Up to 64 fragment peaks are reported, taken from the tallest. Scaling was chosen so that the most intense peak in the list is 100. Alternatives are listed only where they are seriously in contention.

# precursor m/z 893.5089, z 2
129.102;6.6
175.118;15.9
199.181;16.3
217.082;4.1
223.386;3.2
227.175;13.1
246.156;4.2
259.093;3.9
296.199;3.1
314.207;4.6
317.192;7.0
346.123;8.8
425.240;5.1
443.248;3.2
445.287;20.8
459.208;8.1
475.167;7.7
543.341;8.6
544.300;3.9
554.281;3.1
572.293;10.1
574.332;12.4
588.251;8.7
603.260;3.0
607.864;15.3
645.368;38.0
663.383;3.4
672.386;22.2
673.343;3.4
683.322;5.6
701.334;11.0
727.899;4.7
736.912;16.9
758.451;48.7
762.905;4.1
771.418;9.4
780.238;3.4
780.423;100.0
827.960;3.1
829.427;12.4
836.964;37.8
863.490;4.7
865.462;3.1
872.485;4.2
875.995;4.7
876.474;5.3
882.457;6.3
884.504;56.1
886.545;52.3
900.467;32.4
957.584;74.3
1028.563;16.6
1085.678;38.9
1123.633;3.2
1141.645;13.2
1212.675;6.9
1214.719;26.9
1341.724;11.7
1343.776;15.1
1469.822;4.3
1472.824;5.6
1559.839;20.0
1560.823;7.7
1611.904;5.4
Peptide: ILSEEEKAKLAEKAAR
Reliability: 99%
PTMs: none
Chemical formula: C77H136N22O26
Monoisotopic mass: 1784.9996 Da
Mass error: +2.0 ppm
Explained intensity: 92%
Backbone bonds with an ion: 15 of 15
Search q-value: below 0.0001
Protein: Methionine--tRNA ligase (Amuc_2103, B2UPN4)
Location: 529-544
Protein's organism: Akkermansia muciniphila
Neutral mass: 1785.003 Da
Peak labels: 175.12: y(1), 199.18: a(2), 217.08: int. SE, 227.18: b(2), 246.16: y(2), 259.09: int. EE, 296.20: b(3)-18, 314.21: b(3), 317.19: y(3), 346.12: int. SEE, 425.24: b(4)-18, 443.25: b(4), 445.29: y(4), 459.21: int. LSEE, 475.17: int. SEEE, 543.34: y(10)^2, 544.30: a(5), 554.28: b(5)-18, 572.29: b(5), 574.33: y(5), 607.86: y(11)^2, 645.37: y(6), 663.38: y(12)-18^2, 672.39: y(12)^2, 673.34: a(6), 683.32: b(6)-18, 701.33: b(6), 727.90: y(13)-18^2, 736.91: y(13)^2, 758.45: y(7), 771.42: y(14)-18^2, 780.42: y(14)^2, 827.96: y(15)-18^2, 829.43: b(7), 836.96: y(15)^2, 882.46: b(8)-18, 884.50: p-18^2, 886.55: y(8), 900.47: b(8), 957.58: y(9), 1028.56: b(9), 1085.68: y(10), 1123.63: b(10)-18, 1141.65: b(10), 1212.68: b(11), 1214.72: y(11), 1341.72: b(12), 1469.82: b(13), 1559.84: y(14), 1611.90: b(15)

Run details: The sample was obtained from Akkermansia muciniphila ATCC BAA-835. Sample conditions: strain: MucT (ATCC BAA-835); material: cells; medium: basal medium; treatment: vehicle control; time: 12 h. enzyme=trypsin. The mass spectrometer used was Orbitrap Exploris 480, with HCD as the fragmentation method.